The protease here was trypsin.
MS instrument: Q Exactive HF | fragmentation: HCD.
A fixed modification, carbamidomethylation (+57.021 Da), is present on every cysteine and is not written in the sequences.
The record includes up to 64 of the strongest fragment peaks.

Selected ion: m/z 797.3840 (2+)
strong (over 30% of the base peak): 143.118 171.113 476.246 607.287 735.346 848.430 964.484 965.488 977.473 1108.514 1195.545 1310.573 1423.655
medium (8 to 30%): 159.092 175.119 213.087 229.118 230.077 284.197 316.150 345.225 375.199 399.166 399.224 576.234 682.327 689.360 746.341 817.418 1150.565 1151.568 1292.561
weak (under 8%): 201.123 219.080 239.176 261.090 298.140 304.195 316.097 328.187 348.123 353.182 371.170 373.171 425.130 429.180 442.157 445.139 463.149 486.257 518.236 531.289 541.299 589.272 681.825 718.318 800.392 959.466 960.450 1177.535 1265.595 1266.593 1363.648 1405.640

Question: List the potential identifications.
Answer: AVLDSMELQMTAER (very high, 99%)

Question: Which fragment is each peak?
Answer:
143.118: a2
171.113: b2
175.119: y1
201.123: LD-CO internal
219.080: SM internal
229.118: LD internal
261.090: ME internal
284.197: b3
298.140: LDS-H2O internal
316.150: LDS internal
328.187: VLD internal
348.123: SME internal
375.199: y3
399.224: b4
463.149: DSME internal
476.246: y4
486.257: b5
589.272: y5-H2O
607.287: y5
718.318: y6-NH3
735.346: y6
746.341: b7
848.430: y7
959.466: y8-H2O
960.450: y8-NH3
977.473: y8
1108.514: y9
1177.535: y10-H2O
1195.545: y10
1292.561: y11-H2O
1310.573: y11
1405.640: y12-H2O
1423.655: y12
Apparently also in the isolation window: DNPDWFQGTADAVR, 2+, precursor 796.36. Ions: b2 230.077, y3 345.225, b4 442.157, y5 531.289, y7 689.360, y8 817.418, y9 964.484, y10 1150.565, y11 1265.595